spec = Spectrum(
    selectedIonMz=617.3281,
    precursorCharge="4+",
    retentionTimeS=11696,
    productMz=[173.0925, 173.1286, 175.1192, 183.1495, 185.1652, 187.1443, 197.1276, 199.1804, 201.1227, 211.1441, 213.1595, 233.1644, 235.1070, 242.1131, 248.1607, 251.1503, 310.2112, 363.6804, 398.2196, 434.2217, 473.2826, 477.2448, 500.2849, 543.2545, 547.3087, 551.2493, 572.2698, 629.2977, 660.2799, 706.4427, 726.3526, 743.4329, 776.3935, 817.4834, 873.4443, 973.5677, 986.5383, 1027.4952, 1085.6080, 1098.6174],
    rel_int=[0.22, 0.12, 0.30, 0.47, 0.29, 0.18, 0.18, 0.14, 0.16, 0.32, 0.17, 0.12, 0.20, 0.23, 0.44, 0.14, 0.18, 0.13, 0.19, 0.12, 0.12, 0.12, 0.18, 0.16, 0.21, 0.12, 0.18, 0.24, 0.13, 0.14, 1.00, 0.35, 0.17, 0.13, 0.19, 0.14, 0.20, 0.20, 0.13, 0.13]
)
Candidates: {"IVPLPGPPGAEGLPGSPGFPGPQGDR": 0.90}
PTMs: none
Error: +5.3 ppm
From protein: Collagen alpha-1(IV) chain (COL4A1, P02462)
Protein positions: 641-666
Protein's organism: Homo sapiens
Neutral mass: 2465.283 Da
Peak annotations: y(1) 175.1192, y(6) 629.2977, y(7) 726.3526, y(7) 2+ 363.6804, y(10) 1027.4952, b(2) 213.1595, b(3) 310.2112, b(12) 1085.6080, a(2) 185.1652, int. PGS 242.1131, int. PGPPGA 477.2448, int. PGSPGF 543.2545

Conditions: This sample is of Homo sapiens origin. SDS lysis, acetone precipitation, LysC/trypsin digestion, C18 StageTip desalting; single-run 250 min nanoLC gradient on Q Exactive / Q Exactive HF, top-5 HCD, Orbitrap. Experimental condition: material: cell line; strain: JHOS4. Enzyme used for proteolysis: trypsin. Fragmentation technique: HCD.